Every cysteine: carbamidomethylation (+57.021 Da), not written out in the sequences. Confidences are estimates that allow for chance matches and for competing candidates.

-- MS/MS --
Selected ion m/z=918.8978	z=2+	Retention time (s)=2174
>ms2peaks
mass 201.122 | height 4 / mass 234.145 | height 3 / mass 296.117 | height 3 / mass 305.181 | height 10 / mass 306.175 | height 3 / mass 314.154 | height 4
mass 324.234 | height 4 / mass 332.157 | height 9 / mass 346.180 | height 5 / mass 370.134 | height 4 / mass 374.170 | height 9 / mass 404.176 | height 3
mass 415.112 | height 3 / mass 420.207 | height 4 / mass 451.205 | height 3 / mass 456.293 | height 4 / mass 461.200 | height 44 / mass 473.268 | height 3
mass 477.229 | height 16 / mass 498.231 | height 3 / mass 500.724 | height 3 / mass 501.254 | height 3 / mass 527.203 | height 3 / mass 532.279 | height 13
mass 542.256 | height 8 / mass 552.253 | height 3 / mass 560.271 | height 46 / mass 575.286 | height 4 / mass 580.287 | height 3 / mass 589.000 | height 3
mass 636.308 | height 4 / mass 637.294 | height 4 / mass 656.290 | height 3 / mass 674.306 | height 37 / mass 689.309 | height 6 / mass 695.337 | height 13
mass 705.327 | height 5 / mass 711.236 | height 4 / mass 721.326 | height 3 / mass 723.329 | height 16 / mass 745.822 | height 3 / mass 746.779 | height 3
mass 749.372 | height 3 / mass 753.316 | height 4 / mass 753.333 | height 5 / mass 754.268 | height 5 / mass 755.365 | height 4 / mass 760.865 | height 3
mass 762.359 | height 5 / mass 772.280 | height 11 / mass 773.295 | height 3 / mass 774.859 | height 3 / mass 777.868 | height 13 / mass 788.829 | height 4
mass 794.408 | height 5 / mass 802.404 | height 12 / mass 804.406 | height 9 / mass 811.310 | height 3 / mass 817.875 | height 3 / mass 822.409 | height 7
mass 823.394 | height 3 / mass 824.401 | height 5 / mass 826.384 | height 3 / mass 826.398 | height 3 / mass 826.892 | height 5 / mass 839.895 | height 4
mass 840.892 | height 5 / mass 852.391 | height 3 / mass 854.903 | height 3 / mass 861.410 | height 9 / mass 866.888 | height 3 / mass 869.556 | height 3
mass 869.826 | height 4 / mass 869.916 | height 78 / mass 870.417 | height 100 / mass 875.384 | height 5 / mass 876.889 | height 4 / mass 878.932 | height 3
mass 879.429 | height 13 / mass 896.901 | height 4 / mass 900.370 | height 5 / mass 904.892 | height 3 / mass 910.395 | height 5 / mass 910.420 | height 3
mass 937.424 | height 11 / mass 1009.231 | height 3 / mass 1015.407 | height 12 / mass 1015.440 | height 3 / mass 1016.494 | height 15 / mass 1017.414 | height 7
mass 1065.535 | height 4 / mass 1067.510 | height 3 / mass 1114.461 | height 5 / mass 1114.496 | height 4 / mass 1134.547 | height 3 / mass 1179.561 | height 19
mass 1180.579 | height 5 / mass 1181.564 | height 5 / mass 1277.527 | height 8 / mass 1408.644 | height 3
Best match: SPFEVYVDKS[Phospho]QGDASK
Certainty: 99%
Modified residues: phosphorylation on S10
Chemical formula: C77H118N19O31P
Intensity explained: 70%
Bond coverage: 12 of 15
Taxon: Homo sapiens
Precursor neutral mass: 1835.781 Da
Residues the ladder does not order: P2-F3, S10-Q11, S15-K16
Annotated peaks: 234.145: y2, 305.181: y3, 314.154: b3-H2O, 332.157: b3, 374.170: int PFE, 420.207: y4, 461.200: b4, 477.229: y5, 542.256: b5-H2O, 560.271: b5, 674.306: y7-H3PO4, 695.337: a6, 705.327: b6-H2O, 723.329: b6, 753.333: y13²⁺, 754.268: y7-H2O, 772.280: y7, 777.868: y14-H3PO4²⁺, 794.408: a7, 802.404: y8-H3PO4, 804.406: b7-H2O, 822.409: b7, 826.398: y15-H3PO4²⁺, 826.892: y15-H3PO4²⁺+i, 866.888: y15-NH3²⁺, 869.916: precursor-H3PO4²⁺, 870.417: precursor-H3PO4²⁺+i, 875.384: y15²⁺, 900.370: y8, 910.395: precursor-NH3²⁺, 937.424: b8, 1015.407: y9, 1016.494: y10-H3PO4, 1065.535: b9, 1114.461: y10, 1134.547: b10-H3PO4, 1179.561: y11-H3PO4, 1277.527: y11

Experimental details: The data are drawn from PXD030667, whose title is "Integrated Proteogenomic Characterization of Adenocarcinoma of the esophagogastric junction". Sample organism: Homo sapiens. Digestion enzyme: trypsin. MS instrument: autoflex.